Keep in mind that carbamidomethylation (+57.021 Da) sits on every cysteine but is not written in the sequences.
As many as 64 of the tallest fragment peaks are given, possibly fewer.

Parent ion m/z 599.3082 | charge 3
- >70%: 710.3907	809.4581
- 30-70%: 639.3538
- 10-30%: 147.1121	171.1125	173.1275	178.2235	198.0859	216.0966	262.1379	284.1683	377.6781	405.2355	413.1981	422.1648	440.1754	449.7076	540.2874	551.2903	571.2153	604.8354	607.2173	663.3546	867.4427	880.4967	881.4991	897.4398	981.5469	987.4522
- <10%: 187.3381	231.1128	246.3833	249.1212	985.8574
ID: SGPTNMINTAVAVNAAHK
Probability correct: 0.99
Next best: -
Chemical formula: C75H126N24O25S; Mass error: -1.1 ppm; Explained intensity: 70%; Bond coverage: 10 of 17; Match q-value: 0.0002; Protein match: Propane 2-monooxygenase, hydroxylase component small subunit (mimC, I7FA35); Position in protein: 164-181; Species: Mycolicibacterium smegmatis; Neutral mass: 1794.903 Da; Residues whose order the peaks leave open: S1-G2, P3-M6, I7-N8, N14-A16
Matched peaks: 147.1121 (y1+); 171.1125 (int AV); 198.0859 (int TN-H2O); 216.0966 (int TN); 284.1683 (y2+); 405.2355 (y8++); 440.1754 (b5-NH3+); 540.2874 (y5+); 551.2903 (y16+++); 571.2153 (b6-NH3+); 604.8354 (y12++); 639.3538 (y6+); 710.3907 (y7+); 809.4581 (y8+); 880.4967 (y9+); 881.4991 (y9+ isotope); 981.5469 (y10+); 987.4522 (b10+)

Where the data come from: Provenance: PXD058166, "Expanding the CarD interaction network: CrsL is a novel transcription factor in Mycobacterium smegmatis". The sample analysed here came from Mycolicibacterium smegmatis. Experimental condition: material: cells; genotype: wild type (untagged); time: stationary phase (24 h); medium: Middlebrook 7H9 with 0.2% glycerol and 0.05% Tween 80; extract: anti-FLAG immunoprecipitation eluate. Digestion was done with trypsin. Instrument and fragmentation method: Orbitrap Fusion Lumos, HCD.